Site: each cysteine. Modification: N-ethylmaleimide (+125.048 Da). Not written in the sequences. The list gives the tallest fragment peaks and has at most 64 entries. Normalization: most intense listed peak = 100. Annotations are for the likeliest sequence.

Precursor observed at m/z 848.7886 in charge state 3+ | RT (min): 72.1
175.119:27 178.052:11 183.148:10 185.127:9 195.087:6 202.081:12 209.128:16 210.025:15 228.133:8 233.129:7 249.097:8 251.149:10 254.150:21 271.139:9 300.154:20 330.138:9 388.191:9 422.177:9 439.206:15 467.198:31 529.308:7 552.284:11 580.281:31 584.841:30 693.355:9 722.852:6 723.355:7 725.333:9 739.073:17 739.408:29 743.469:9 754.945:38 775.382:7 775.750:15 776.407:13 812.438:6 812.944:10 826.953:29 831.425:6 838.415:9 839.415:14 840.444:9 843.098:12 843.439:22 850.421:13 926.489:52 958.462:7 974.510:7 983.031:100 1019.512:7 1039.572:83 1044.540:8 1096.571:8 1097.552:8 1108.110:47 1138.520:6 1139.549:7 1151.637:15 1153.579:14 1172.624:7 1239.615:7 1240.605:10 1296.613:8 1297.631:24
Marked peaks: y1 +R = 175.119, y6 = 743.469, y10^2 = 584.841, y13^2 +NLL = 754.945, y15^2 +CD = 926.489, y16^2 +I = 983.031, y17^2 +L = 1039.572, y18^2 +H = 1108.110, y18^3 = 739.073, b2 +SN = 202.081, b3 +Q = 330.138, b4 +H = 467.198, b5 +L = 580.281, y10-NH3 = 1151.637, y16-NH3^2 = 974.510, a4 = 439.206, a5 = 552.284, prec-NH3^3 = 843.098, int. NL = 228.133, int. HL = 251.149, y18^3 M+1 = 739.408, prec-NH3^3 M+1 = 843.439
Shortlist:
1. SNQHLICDNLLPGRDLLLQTR | probable, 90%
Modifications: only the fixed ones; Theoretical neutral mass: 2543.3278 Da; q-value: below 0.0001; From protein: Ryanodine receptor 2 (Ryr2, B0LPN4); Residues: 620-640; Organism: Rattus norvegicus; Neutral mass: 2543.344 Da

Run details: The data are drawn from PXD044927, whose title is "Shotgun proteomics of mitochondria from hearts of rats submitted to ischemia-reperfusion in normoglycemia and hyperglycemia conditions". The origin of the sample is Rattus norvegicus. Recorded for this sample: material: cardiac mitochondria; treatment: ex vivo ischemia-reperfusion; medium: hyperglycemic Krebs-Henseleit buffer. Digestion enzyme: trypsin. The mass spectrometer used for acquisition was Q Exactive HF.